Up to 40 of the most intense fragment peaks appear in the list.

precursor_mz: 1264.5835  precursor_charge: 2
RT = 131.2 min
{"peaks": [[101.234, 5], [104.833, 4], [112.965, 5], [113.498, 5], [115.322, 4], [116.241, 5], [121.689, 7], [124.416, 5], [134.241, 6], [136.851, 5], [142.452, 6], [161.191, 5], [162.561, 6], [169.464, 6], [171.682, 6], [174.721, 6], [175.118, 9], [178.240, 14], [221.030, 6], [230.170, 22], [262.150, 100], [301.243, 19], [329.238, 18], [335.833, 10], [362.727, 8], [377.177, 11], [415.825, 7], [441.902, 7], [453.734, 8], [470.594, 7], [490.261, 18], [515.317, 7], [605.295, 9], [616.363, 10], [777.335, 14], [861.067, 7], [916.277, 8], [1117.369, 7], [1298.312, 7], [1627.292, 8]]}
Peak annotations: y1 (175.118), whole tag (230.170), y2 (262.150), a1 (301.243), b1 (329.238), y3 (377.177), y4 (490.261), b2 (515.317), b3 (616.363), y7 (777.335)
Best hit: [TMT6plex]-VWTSGQVEEYDLDGDDIN[Deamidated]SR
Estimated probability: 0.90
Modifications: a TMT 6/10/11-plex tag on the N-terminus and deamidation on N18; Formula: C105[13C]4H163N26[15N]O42; Error: -1.1 ppm; Bond coverage: 8 of 19; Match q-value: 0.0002; From protein: Aquaporin-1 (AQP1, A0ABI7XLC5); Location: 269-288; Organism: Felis catus; Observed mass: 2527.152 Da; Order not shown by the fragments: S4-D13, G14-D16

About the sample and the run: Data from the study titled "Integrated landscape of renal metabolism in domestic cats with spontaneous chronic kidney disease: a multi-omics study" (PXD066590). Sample source (organism): Felis catus. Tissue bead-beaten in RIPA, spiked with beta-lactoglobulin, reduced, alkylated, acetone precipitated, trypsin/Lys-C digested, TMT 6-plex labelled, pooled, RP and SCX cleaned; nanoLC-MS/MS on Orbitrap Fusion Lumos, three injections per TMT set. Sample conditions: material: kidney cortex. Protease for the digest: trypsin. Acquisition was done on Orbitrap Fusion Lumos.